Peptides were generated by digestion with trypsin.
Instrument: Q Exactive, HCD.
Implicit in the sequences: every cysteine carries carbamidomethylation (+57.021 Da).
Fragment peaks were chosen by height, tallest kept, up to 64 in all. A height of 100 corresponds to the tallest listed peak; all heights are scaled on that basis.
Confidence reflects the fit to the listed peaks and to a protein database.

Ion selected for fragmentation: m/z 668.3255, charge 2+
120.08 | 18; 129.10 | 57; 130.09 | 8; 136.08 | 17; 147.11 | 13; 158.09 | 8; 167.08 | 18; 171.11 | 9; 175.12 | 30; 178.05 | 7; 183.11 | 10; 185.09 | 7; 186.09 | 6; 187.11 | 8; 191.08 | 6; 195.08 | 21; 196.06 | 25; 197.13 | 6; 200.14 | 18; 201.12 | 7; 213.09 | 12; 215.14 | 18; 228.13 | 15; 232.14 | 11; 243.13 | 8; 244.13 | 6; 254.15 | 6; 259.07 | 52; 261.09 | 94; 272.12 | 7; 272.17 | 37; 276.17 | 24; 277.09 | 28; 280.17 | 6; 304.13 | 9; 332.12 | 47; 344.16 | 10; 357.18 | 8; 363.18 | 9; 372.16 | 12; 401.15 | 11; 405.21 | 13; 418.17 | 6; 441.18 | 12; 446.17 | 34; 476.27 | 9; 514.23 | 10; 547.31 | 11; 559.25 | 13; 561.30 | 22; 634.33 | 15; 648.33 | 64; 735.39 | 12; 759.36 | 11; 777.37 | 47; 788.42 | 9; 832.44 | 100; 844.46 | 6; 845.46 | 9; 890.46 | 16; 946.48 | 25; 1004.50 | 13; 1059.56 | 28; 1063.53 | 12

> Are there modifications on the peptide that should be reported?
Yes: oxidation on M2.

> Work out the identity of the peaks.
158.09 y1-17, 175.12 y1, 213.09 b2-64, 232.14 y2, 259.07 b2-18, 277.09 b2, 357.18 int. PTSA, 363.18 y3, 372.16 b3-18, 476.27 y4, 634.33 y6, 735.39 y7, 832.44 y8, 946.48 y9, 1059.56 y10

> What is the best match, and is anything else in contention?
EM[Oxidation]LNPTSAIMGR (confident)

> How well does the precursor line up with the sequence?
The m/z calculates to 668.3234, so the error is +3.1 ppm.

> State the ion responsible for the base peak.
The m/z 832.44 peak is y8, meaning the last 8 residues (PTSAIMGR), charge 1+.

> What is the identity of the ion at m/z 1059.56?
m/z 1059.56 represents y10, namely the last 10 residues (LNPTSAIMGR), charge 1+.